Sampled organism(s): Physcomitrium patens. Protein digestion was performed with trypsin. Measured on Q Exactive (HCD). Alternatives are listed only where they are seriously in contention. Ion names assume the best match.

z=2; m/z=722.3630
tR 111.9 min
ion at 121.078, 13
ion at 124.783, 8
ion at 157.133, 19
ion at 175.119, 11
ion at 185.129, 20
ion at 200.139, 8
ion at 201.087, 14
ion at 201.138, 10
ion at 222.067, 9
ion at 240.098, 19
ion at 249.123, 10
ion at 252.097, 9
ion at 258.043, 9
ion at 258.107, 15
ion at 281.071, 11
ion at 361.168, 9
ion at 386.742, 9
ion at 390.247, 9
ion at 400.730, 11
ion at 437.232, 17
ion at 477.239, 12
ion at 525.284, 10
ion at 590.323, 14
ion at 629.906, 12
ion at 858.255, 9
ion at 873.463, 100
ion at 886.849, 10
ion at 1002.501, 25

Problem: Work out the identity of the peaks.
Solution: y1 (175.119), y4 (477.239), y5 (590.323), y7 (873.463), y7²⁺ (437.232), y8 (1002.501), b2 (185.129), a2 (157.133), internal AE (201.087), internal EQ-H2O (240.098), internal EQ (258.107)

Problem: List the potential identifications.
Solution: LAEQEPWLNSTR
Certainty: 99%

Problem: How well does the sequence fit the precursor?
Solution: The computed m/z is 722.3650; the error is therefore -2.7 ppm.

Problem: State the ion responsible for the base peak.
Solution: The ion y7 gives the peak at m/z 873.463; it corresponds to the last 7 residues (PWLNSTR), charge 1+.

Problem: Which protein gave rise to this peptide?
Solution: ATP citrate synthase (LOC112275098, A9RFY5), residues 43 to 54.

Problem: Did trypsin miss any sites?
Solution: Zero.